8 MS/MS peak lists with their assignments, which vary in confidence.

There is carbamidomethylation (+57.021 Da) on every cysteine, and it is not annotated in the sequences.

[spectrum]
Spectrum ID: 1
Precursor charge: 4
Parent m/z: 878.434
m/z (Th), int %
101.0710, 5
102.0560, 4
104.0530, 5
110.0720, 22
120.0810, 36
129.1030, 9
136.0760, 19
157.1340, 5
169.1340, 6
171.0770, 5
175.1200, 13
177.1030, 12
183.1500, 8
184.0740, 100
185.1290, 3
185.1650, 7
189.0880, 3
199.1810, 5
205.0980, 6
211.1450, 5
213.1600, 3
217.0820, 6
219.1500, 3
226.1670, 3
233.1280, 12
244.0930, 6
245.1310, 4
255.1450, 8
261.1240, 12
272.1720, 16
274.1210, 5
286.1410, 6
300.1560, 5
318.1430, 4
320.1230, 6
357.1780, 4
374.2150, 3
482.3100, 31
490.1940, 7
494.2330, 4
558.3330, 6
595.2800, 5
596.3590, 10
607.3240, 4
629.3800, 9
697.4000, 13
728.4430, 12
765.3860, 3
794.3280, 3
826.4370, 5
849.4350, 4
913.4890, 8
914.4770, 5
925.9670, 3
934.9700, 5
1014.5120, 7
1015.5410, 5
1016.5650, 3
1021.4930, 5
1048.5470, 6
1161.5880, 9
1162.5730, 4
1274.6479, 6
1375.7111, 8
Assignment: GFDTSPYYGPSEILLGDALHTLFTSETNPLPR picked at isotope +2
Estimated confidence: 90%
Elemental formula: C160H238N38O51; Theoretical neutral mass: 3507.7198 Da; Species: Neurospora crassa
Identified fragments:
102.0560 → imm. E
110.0720 → imm. H
120.0810 → imm. F
136.0760 → imm. Y
157.1340 → int. AL-28
171.0770 → int. TS-18
175.1200 → y(1)
177.1030 → a(2)
183.1500 → int. PL-28
185.1290 → int. AL
189.0880 → int. TS
205.0980 → b(2)
211.1450 → int. PL
217.0820 → int. DT
233.1280 → int. PY-28
244.0930 → int. GDA
255.1450 → y(2)-17
261.1240 → int. PY
272.1720 → y(2)
286.1410 → int. TSP
300.1560 → int. DAL
318.1430 → int. YGP
320.1230 → b(3)
357.1780 → int. LGDA
482.3100 → y(4)
490.1940 → b(5)-18
596.3590 → y(5)
697.4000 → y(6)
826.4370 → y(7)
913.4890 → y(8)
914.4770 → y(25)(3+)
925.9670 → y(17)-18(2+)
934.9700 → y(17)(2+)
1014.5120 → y(9)
1161.5880 → y(10)
1375.7111 → y(12)

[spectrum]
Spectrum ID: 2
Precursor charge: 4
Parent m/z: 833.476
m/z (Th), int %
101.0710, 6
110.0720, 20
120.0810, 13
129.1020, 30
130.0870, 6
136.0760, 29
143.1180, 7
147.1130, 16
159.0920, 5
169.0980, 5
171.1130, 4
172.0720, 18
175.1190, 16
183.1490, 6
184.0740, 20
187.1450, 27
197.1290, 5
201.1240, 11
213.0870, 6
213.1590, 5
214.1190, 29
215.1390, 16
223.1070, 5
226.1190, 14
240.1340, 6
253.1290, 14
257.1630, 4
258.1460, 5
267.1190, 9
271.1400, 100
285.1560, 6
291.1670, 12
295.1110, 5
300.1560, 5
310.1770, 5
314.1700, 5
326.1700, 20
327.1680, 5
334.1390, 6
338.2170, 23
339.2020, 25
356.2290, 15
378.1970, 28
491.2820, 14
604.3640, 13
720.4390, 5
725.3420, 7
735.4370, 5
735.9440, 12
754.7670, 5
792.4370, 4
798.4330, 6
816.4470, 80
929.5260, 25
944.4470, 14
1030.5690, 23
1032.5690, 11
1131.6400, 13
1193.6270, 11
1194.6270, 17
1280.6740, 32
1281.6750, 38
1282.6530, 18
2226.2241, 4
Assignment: TLLEAIDAIEPPKRPTDKPLRLPLQDVYK picked at isotope +1
Estimated confidence: 45%
Lower-ranked matches: TLLEAIDAIEPPKRPTDKPLRLPLQ(+0.98)DVYK (confidence 15%)
Identified fragments under the best match:
101.0710 → imm. Q
129.1020 → y(1)-18
130.0870 → y(1)-17
136.0760 → imm. Y
147.1130 → y(1)
187.1450 → a(2)
197.1290 → b(2)-18
215.1390 → b(2)
310.1770 → y(2)
735.4370 → y(12)(2+)
735.9440 → y(12)(2+) isotope
1131.6400 → y(9)

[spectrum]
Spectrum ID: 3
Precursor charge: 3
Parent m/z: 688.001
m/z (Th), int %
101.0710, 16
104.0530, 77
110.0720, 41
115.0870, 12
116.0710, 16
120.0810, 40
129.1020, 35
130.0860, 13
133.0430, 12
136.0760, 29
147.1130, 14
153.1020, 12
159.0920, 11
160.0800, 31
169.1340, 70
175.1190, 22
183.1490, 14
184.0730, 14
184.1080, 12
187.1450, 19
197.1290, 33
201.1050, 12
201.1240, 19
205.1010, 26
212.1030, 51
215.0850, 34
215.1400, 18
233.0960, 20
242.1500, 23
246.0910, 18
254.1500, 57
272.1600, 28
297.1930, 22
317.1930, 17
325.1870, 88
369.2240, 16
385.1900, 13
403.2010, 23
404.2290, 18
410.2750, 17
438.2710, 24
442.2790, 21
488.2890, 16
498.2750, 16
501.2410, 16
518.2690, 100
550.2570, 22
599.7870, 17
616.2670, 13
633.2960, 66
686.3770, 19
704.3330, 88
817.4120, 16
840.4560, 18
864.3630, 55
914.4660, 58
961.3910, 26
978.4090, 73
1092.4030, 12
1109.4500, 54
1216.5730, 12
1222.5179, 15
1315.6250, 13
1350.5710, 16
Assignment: MTLGLPVGAIMNCADNSGAR(+14.02)
Estimated confidence: 60%
Identified fragments:
104.0530 → imm. M
133.0430 → imm. C(cam)
169.1340 → int. PV-28
187.1450 → int. TL-28
197.1290 → int. PV
205.1010 → a(2)
215.0850 → b(2)-18
215.1400 → int. TL
233.0960 → b(2)
242.1500 → int. GAI
246.0910 → int. MN
254.1500 → int. PVG
272.1600 → int. TLG
317.1930 → y(3)
325.1870 → int. PVGA
385.1900 → b(4)-18
403.2010 → b(4)
404.2290 → y(4)
438.2710 → int. PVGAI
498.2750 → b(5)-18
501.2410 → y(5)-17
518.2690 → y(5)
616.2670 → y(6)-17
633.2960 → y(6)
704.3330 → y(7)
840.4560 → b(9)
864.3630 → y(8)
961.3910 → y(9)-17
978.4090 → y(9)
1109.4500 → y(10)
1222.5179 → y(11)

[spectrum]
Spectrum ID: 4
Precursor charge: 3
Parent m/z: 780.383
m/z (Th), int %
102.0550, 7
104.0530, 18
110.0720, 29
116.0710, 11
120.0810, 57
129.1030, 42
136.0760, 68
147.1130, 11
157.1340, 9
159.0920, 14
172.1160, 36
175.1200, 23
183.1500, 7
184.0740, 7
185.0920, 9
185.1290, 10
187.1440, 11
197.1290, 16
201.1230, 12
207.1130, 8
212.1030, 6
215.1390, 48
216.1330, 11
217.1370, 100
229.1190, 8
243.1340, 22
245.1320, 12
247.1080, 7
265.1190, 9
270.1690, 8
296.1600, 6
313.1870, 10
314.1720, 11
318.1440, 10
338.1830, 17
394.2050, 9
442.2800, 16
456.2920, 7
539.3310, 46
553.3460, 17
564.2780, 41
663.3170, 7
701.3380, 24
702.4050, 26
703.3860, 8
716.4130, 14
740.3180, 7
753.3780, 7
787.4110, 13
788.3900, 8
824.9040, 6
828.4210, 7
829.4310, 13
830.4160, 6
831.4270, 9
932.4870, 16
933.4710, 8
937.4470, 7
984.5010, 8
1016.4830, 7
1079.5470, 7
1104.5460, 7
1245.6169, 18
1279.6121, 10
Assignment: unidentified

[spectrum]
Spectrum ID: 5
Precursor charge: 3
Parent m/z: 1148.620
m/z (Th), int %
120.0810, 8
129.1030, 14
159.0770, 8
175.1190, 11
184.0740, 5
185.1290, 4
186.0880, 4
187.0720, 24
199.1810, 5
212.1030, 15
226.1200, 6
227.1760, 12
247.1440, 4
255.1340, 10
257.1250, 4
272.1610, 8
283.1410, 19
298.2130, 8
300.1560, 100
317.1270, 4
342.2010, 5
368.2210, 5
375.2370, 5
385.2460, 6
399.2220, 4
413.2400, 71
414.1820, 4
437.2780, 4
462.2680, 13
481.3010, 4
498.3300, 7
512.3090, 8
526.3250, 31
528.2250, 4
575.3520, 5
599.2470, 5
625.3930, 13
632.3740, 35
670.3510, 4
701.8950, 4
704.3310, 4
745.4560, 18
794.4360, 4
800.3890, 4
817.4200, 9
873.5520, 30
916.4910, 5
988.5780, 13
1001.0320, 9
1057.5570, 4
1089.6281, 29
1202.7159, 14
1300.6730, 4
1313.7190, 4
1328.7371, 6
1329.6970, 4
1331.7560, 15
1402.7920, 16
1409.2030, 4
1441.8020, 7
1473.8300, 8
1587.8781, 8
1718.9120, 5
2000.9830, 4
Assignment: DALLLVFANKQDLPNAMNAAEITDKLGLSSLR picked at isotope +2
Estimated confidence: 85%
Lower-ranked matches: DALLLVFAN(+0.98)KQDLPNAMNAAEITDKLGLSSLR picked at isotope +1 (confidence 10%)
Elemental formula: C151H253N41O48S; Theoretical neutral mass: 3440.8337 Da; Species: Neurospora crassa
Identified fragments under the best match:
120.0810 → imm. F
159.0770 → a(2)
175.1190 → y(1)
185.1290 → int. AL
186.0880 → int. AN
187.0720 → b(2)
199.1810 → int. LL-28
212.1030 → int. PN
227.1760 → int. LL
247.1440 → int. VF
257.1250 → int. NAA
272.1610 → a(3)
283.1410 → int. PNA
298.2130 → int. ALL
300.1560 → b(3)
317.1270 → int. NAM
375.2370 → y(3)
385.2460 → a(4)
413.2400 → b(4)
414.1820 → int. PNAM
437.2780 → y(8)(2+)
462.2680 → y(4)
498.3300 → a(5)
526.3250 → b(5)
528.2250 → int. PNAMN
575.3520 → y(5)
625.3930 → b(6)
632.3740 → y(6)
701.8950 → y(13)(2+)
745.4560 → y(7)
794.4360 → y(15)(2+)
873.5520 → y(8)
988.5780 → y(9)
1001.0320 → y(19)(2+)
1089.6281 → y(10)
1202.7159 → y(11)
1331.7560 → y(12)
1402.7920 → y(13)
1441.8020 → b(13)
1473.8300 → y(14)
1587.8781 → y(15)
1718.9120 → y(16)

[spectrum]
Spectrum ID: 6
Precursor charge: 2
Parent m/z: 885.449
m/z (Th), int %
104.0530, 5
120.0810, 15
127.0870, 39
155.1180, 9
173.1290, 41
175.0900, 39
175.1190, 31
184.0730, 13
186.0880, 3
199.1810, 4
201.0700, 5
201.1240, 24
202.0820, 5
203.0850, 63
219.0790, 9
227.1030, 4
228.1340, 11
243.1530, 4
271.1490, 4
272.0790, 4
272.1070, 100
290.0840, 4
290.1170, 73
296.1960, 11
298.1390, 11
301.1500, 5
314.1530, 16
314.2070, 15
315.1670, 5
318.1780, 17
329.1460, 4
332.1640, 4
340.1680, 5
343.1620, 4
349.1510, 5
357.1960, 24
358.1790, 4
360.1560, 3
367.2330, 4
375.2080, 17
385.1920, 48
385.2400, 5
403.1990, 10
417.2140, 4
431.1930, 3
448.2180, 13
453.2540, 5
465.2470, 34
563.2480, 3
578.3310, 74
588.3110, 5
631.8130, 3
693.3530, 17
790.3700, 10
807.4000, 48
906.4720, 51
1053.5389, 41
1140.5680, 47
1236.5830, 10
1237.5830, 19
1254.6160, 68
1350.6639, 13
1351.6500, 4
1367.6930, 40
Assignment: AMSILNSFVNDIFE(+14.02)R
Estimated confidence: 90%
Elemental formula: C79H124N20O24S; Theoretical neutral mass: 1768.8818 Da; Species: Neurospora crassa
Identified fragments:
104.0530 → imm. M
120.0810 → imm. F
173.1290 → int. SI-28
175.0900 → a(2)
175.1190 → y(1)
184.0730 → int. NS-18
201.0700 → int. MS-18
201.1240 → int. SI
202.0820 → int. NS
203.0850 → b(2)
219.0790 → int. MS
228.1340 → int. LN
272.1070 → b(3)-18
290.1170 → b(3)
296.1960 → int. SIL-18
301.1500 → y(2)-17
314.1530 → int. MSI-18
314.2070 → int. SIL
315.1670 → int. LNS
318.1780 → y(2)
329.1460 → int. VND
332.1640 → int. MSI
343.1620 → int. NDI
349.1510 → int. NSF
375.2080 → a(4)
385.1920 → b(4)-18
403.1990 → b(4)
448.2180 → y(3)-17
465.2470 → y(3)
578.3310 → y(4)
693.3530 → y(5)
790.3700 → y(6)-17
807.4000 → y(6)
906.4720 → y(7)
1053.5389 → y(8)
1140.5680 → y(9)
1237.5830 → y(10)-17
1254.6160 → y(10)
1350.6639 → y(11)-17
1367.6930 → y(11)

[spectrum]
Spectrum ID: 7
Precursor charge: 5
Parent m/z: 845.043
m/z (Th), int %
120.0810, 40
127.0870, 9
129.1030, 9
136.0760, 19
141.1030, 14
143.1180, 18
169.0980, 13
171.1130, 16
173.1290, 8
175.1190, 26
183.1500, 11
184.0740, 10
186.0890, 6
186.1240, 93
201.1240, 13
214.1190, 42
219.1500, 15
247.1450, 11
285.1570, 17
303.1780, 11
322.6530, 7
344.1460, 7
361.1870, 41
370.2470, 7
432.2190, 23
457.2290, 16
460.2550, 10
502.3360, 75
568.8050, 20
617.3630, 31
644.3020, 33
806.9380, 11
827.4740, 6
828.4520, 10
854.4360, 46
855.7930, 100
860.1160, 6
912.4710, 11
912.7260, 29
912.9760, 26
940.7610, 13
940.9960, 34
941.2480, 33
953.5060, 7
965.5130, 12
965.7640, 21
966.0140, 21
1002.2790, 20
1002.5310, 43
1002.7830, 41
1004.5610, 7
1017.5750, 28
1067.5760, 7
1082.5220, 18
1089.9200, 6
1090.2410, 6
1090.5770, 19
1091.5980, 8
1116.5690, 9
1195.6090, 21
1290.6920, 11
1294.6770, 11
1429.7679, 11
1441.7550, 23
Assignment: NVFVIGATN(+0.98)RPEQLDPALCRPGRLDSLIYVPLPDEAGR picked at isotope +1
Estimated confidence: 60%
Lower-ranked matches: NVFVIGATNRPEQ(+0.98)LDPALCRPGRLDSLIYVPLPDEAGR picked at isotope +1 (confidence 15%); NVFVIGATNRPEQLDPALCRPGRLDSLIYVPLPDEAGR picked at isotope +2 (confidence 10%)
Species: Neurospora crassa
Identified fragments under the best match:
120.0810 → imm. F
136.0760 → imm. Y
141.1030 → int. PA-28
143.1180 → int. IG-28
169.0980 → int. PA
171.1130 → int. IG
173.1290 → int. SL-28
175.1190 → y(1)
186.1240 → a(2)
201.1240 → int. SL
214.1190 → b(2)
219.1500 → int. VF-28
247.1450 → int. VF
303.1780 → y(3)
322.6530 → y(6)(2+)
361.1870 → b(3)
432.2190 → y(4)
460.2550 → b(4)
644.3020 → y(6)
854.4360 → y(8)
855.7930 → y(23)(3+)
912.4710 → b(17)(2+)
912.9760 → b(17)(2+) isotope
953.5060 → y(9)
1116.5690 → y(10)
1195.6090 → b(22)-17(2+)
1429.7679 → y(13)

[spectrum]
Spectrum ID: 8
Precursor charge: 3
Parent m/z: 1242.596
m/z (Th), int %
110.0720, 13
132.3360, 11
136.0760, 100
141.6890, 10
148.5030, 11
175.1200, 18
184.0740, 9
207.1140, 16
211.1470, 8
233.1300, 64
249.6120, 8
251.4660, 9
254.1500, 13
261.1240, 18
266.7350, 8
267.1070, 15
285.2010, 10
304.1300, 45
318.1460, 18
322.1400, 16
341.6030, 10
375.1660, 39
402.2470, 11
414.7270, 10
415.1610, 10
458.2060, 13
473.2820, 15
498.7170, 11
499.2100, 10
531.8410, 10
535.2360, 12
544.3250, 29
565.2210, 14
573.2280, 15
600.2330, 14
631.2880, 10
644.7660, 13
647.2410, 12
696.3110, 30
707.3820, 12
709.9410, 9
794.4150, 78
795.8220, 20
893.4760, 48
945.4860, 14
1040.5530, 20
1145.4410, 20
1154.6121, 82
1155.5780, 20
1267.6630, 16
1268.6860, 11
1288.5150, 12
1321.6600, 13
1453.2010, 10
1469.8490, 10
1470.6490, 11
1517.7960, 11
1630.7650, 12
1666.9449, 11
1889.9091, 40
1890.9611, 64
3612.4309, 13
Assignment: EHGMGAIM(+15.99)N(+0.98)GMAAYGTLIPYGGTFLNFVSYAAGAVR picked at isotope +1
Estimated confidence: 50%
Lower-ranked matches: EHGMGAIMNGM(+15.99)AAYGTLIPYGGTFLNFVSYAAGAVR picked at isotope +2 (confidence 20%); EHGMGAIM(+15.99)NGMAAYGTLIPYGGTFLNFVSYAAGAVR picked at isotope +2 (confidence 15%)
Species: Neurospora crassa
Identified fragments under the best match:
110.0720 → imm. H
136.0760 → imm. Y
175.1200 → y(1)
233.1300 → int. PY-28
261.1240 → int. PY
267.1070 → b(2)
304.1300 → int. YGT-18
318.1460 → int. PYG
322.1400 → int. YGT
375.1660 → int. PYGG
402.2470 → y(4)
473.2820 → y(5)
544.3250 → y(6)
565.2210 → b(6)-18
600.2330 → b(12)-18(2+)
644.7660 → b(13)(2+)
696.3110 → b(7)
707.3820 → y(7)
794.4150 → y(8)
893.4760 → y(9)
945.4860 → y(18)(2+)
1040.5530 → y(10)
1154.6121 → y(11)
1267.6630 → y(12)
1288.5150 → b(13)

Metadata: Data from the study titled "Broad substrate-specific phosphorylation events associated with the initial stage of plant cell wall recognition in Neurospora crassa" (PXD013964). Origin (species): Neurospora crassa. Recorded for this sample: strain: FGSC 2489; genotype: wild type; medium: Vogel's salts, pre-grown on 2% sucrose; treatment: D-galacturonic acid + L-rhamnose; dose: 1 mM each; time: 2 minute. Protease: trypsin. Spectra were acquired on Q Exactive.